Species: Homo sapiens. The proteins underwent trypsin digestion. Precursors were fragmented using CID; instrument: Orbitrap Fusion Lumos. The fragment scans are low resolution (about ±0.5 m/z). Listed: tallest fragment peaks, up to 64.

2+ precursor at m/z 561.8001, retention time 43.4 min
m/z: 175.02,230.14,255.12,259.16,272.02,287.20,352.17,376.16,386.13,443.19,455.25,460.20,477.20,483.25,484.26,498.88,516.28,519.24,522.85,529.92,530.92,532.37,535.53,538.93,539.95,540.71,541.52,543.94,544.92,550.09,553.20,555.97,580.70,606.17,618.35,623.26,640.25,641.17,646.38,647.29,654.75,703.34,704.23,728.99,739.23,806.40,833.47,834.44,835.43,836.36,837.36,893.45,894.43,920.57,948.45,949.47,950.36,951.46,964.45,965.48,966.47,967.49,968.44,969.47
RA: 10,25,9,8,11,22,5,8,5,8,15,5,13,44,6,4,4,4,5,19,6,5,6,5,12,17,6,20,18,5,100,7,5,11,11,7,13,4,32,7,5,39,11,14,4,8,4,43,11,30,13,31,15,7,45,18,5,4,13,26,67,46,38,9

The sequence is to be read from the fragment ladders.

For precursor m/z 561.8001 and charge 2+: neutral mass 1121.586 Da.

Start at 19.018 (water plus a proton) and follow the y series from the C-terminus:
y1 175.02: +156.00 = R
y(n) 477.20: +302.18 = residues not identified by this step
y(n) 640.25: +163.05 = Y
y(n) 739.23: +98.98 = V
y(n) 836.36: +97.13 = P
MH+ exceeds the last y ion by 286.23, corresponding to G with the terminal +229.16

From the N-terminus, the b series, with one proton (1.007) as its origin:
b1 287.20: +286.19 = G with the terminal +229.16
b3 483.25: +196.05 = a gap that fits P + V (order open)
b4 646.38: +163.13 = Y
b5 703.34: +56.96 = G
b6 834.44: +131.10 = M
b7 948.45: +114.01 = N
Delta (MH+ - H2O - last b): 156.13 = R

Record: peptide [+229.1629]-GPVYGMNR, matched; mass 1121.585 Da, calculated.

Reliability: 99%
Annotation:
175.02 y1+ +R
477.20 y4+ +GMN
640.25 y5+ +Y
739.23 y6+ +V
836.36 y7+ +P
287.20 b1+ +[+229.1629]-G
483.25 b3+ +PV
646.38 b4+ +Y
703.34 b5+ +G
834.44 b6+ +M
948.45 b7+ +N
272.02 y2-NH3+
460.20 y4-NH3+
623.26 y5-NH3+
259.16 a1+
455.25 a3+
618.35 a4+
806.40 a6+
553.20 prec-H2O++
484.26 b3+ isotope
641.17 y5+ isotope
647.29 b4+ isotope
704.23 b5+ isotope
835.43 b6+ isotope
837.36 y7+ isotope
949.47 b7+ isotope